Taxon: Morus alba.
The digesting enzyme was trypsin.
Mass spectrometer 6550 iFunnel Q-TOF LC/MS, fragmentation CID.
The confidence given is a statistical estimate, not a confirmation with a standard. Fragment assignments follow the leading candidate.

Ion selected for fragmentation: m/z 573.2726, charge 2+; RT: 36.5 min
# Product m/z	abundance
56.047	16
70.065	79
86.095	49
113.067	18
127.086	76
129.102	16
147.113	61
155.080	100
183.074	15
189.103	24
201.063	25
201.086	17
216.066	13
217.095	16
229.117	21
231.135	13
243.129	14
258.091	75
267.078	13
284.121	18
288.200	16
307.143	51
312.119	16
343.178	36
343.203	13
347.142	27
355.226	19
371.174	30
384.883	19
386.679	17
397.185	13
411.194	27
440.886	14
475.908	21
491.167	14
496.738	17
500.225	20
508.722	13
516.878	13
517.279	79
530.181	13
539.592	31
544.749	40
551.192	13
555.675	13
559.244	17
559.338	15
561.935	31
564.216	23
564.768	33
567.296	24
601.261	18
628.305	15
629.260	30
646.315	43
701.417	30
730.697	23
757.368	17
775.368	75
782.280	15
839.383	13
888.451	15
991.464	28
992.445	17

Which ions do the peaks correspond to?
70.065 P immonium; 86.095 L/I immonium; 129.102 y1-H2O+; 147.113 y1+; 258.091 b2+; 307.143 y2+; 343.178 a3+; 371.174 b3+; 500.225 b4+; 517.279 y4+; 564.768 precursor-NH3++; 601.261 a5+; 628.305 y5-H2O+; 629.260 b5+; 646.315 y5+; 757.368 y6-H2O+; 775.368 y6+; 839.383 b7+; 888.451 y7+

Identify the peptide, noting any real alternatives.
PC(+57.02)LEEPIC(+57.02)K
P(correct): 0.99